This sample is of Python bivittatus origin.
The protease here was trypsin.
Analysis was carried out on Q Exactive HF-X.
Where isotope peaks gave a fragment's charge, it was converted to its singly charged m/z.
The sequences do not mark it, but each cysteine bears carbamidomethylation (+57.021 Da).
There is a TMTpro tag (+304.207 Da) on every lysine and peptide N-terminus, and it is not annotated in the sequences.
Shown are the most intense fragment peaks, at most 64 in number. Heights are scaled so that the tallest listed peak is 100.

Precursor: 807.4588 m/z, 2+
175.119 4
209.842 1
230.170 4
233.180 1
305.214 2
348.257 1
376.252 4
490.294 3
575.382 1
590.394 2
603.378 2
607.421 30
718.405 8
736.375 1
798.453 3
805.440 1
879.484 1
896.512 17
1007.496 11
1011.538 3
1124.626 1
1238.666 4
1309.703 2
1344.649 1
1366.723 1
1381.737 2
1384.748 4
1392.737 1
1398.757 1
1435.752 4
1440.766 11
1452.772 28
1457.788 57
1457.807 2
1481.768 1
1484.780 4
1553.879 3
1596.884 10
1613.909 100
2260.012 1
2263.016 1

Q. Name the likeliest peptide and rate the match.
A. ANIDSSDKR
Estimated confidence: secure
Close rivals: none in contention

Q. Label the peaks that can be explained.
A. 175.119 y1 | 305.214 whole tag | 348.257 a1 | 376.252 b1 | 490.294 b2 | 575.382 a3 | 590.394 y2-NH3 | 603.378 b3 | 607.421 y2 | 718.405 b4 | 798.453 prec-H2O++ | 805.440 b5 | 879.484 y5-NH3 | 896.512 y5 | 1007.496 b7 | 1011.538 y6 | 1124.626 y7 | 1238.666 y8 | 1613.909 prec